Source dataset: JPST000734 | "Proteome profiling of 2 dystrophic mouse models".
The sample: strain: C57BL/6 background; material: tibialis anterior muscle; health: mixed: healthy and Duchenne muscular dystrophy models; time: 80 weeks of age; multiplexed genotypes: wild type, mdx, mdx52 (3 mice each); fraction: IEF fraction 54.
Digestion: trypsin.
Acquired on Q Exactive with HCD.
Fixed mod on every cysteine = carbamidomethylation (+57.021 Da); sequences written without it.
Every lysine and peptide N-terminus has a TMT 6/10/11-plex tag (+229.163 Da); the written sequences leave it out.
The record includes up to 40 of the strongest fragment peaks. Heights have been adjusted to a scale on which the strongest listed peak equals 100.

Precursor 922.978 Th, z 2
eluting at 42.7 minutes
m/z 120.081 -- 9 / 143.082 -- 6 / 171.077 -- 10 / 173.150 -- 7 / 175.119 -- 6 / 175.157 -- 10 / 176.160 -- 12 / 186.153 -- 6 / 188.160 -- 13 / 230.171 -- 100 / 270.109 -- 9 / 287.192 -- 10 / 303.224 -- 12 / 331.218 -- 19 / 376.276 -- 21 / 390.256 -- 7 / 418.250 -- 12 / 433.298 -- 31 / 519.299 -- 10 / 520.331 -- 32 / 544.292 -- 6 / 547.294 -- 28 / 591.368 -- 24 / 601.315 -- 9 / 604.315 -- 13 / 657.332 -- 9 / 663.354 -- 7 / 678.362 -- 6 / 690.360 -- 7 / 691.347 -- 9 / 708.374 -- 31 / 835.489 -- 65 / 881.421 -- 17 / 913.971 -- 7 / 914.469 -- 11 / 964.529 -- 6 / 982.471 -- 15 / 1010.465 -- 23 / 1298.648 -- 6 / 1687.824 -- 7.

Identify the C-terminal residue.
It is lysine (K).

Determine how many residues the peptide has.
13 residues.

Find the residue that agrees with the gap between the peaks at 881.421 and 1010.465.
That is a gap of 129.044, so it matches glutamate (E) (residue mass 129.043).

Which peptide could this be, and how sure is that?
{"TSEGSW[+3.9949]EPFASGK": 0.90}

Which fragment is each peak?
120.081 = Imm-F, 230.171 = tag ion, 303.224 = a1, 331.218 = b1, 376.276 = y1, 390.256 = a2, 418.250 = b2, 433.298 = y2, 519.299 = a3, 520.331 = y3, 547.294 = b3, 591.368 = y4, 604.315 = b4, 663.354 = a5, 691.347 = b5, 835.489 = y6, 881.421 = b6, 913.971 = p-H2O^2+, 914.469 = p-NH3^2+, 964.529 = y7, 982.471 = a7, 1010.465 = b7

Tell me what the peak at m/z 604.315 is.
m/z: 604.315 | Ion: b4 | Description: the first 4 residues (TSEG), charge 1+